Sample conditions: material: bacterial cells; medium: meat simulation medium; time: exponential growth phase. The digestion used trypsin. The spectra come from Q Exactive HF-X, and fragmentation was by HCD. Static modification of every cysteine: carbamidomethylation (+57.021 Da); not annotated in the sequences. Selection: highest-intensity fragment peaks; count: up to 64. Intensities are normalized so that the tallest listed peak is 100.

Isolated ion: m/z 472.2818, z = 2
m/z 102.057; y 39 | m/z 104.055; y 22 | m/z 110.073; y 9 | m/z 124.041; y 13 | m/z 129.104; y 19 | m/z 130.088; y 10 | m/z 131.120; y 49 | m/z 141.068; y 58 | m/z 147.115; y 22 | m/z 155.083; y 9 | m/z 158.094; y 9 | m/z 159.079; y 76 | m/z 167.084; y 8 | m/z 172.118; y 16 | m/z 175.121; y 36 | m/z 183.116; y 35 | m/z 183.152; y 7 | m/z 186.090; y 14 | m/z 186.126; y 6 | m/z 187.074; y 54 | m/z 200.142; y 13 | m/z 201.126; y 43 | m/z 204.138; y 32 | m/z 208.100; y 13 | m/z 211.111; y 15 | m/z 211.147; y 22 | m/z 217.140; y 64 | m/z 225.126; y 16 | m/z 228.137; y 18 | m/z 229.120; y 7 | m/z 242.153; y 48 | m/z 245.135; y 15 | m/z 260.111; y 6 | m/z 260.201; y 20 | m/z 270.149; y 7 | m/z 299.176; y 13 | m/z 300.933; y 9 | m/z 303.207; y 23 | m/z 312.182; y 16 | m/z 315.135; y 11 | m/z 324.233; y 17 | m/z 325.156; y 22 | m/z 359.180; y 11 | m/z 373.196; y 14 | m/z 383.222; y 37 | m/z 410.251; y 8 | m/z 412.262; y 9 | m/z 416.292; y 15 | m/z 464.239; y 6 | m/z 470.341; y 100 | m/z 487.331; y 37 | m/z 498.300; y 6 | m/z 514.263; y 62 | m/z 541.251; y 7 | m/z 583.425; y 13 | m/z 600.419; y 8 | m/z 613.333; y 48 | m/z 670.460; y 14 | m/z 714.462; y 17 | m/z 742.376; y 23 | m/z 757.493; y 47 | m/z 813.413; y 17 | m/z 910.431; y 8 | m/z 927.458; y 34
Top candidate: GESSIPLIK (99%)
Modifications: none; Formula: C42H74N10O14; Calculated monoisotopic mass: 942.5386 Da; Error: +11.1 ppm; Bonds covered: 6 of 8; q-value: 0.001; Measured neutral mass: 942.549 Da; Order not fixed by the main ion series: G1-E2, P6-L7
Assignments:
y4	470.341
a2	159.079
b2	187.074
y7	757.493
imm. E	102.057
y1	147.115
y2	260.201
y1-H2O	129.104
int(IPL)	324.233
y6	670.460
y5	583.425
y1-NH3	130.088